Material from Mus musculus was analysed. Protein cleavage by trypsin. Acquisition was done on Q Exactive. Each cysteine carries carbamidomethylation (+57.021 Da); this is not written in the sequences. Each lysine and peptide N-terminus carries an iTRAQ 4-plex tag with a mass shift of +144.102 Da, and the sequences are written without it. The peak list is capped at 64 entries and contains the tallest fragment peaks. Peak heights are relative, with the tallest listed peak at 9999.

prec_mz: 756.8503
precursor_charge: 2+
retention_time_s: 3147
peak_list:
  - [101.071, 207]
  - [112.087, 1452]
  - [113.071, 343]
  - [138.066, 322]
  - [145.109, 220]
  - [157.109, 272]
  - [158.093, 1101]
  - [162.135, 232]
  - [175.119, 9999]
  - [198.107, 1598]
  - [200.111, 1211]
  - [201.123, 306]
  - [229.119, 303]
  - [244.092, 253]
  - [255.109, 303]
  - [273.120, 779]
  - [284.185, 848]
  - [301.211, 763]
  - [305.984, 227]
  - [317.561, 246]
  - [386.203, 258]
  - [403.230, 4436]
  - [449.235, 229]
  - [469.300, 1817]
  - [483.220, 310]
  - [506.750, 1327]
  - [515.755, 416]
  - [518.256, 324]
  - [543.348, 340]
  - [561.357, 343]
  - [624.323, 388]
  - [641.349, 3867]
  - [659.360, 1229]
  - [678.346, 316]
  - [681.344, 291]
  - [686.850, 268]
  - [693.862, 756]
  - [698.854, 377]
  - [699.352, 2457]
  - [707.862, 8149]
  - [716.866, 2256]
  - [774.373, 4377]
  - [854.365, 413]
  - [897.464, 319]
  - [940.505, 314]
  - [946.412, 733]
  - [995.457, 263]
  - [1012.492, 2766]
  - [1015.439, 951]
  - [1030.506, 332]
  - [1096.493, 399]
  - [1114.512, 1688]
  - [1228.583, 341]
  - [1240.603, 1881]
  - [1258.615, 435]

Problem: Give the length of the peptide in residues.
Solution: Residues: 12.

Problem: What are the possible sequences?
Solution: RVS(+79.97)GDGAQDLDR [confident, 99%]

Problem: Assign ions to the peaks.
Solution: 101.07 imm Q, 112.09 imm R-NH3, 145.11 tag ion, 157.11 y(1)-H2O, 158.09 y(1)-NH3, 175.12 y(1), 201.12 int DL-CO, 229.12 int DL, 244.09 int QD, 273.12 y(2)-NH3, 301.21 b(1), 386.20 y(3)-NH3, 403.23 y(3), 449.24 b(8)-H3PO4^2+, 469.30 b(3)-H3PO4, 506.75 b(9)-H3PO4^2+, 518.26 y(4), 641.35 b(5)-H3PO4, 707.86 precursor-H3PO4^2+, 774.37 y(7), 897.46 b(8)-H3PO4, 1012.49 b(9)-H3PO4, 1015.44 y(10)-H3PO4, 1114.51 y(11)-H3PO4, 1240.60 b(11)-H3PO4

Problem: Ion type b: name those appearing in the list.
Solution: b1.

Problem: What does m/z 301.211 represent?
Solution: The peak at m/z 301.211 belongs to b(1), i.e. the first residue (R), charge 1+.